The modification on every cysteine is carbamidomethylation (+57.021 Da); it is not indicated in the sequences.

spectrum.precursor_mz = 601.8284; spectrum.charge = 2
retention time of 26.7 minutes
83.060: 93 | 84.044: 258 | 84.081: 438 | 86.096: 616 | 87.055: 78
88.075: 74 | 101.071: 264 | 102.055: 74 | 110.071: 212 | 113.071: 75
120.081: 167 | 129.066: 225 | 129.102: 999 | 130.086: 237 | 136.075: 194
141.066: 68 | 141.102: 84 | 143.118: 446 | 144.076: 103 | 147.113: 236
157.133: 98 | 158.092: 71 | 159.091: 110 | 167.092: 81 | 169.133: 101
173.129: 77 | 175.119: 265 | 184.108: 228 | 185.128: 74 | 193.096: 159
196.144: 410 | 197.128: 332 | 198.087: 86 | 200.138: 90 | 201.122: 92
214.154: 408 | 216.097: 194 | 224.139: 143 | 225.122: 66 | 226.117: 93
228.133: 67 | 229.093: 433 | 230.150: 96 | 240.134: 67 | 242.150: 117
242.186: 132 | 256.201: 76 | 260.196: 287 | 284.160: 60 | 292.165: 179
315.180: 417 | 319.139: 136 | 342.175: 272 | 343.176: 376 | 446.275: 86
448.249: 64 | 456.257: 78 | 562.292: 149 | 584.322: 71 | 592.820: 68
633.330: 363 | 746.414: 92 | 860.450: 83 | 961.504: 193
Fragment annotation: 175.119 (y1 +R) | 448.249 (y4 +ATT) | 562.292 (y5 +N) | 633.330 (y6 +A) | 746.414 (y7 +I) | 860.450 (y8 +N) | 961.504 (y9 +T) | 242.150 (b2 +QI) | 158.092 (y1-NH3) | 224.139 (b2-H2O) | 225.122 (b2-NH3) | 101.071 (a1) | 214.154 (a2) | 592.820 (p-H2O++) | 84.044 (immonium Q-NH3) | 86.096 (immonium L/I) | 87.055 (immonium N)
Peptide: QITNIANATTR (prob. 0.99)
Modifications: none | Cleavages seen: 7 of 10 | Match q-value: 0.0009 | Observed mass: 1201.642 Da | Specificity: one end was not made by the enzyme

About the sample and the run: Sample conditions: genotype: wild type. Protein cleavage by trypsin. The technique used to fragment the peptides was HCD.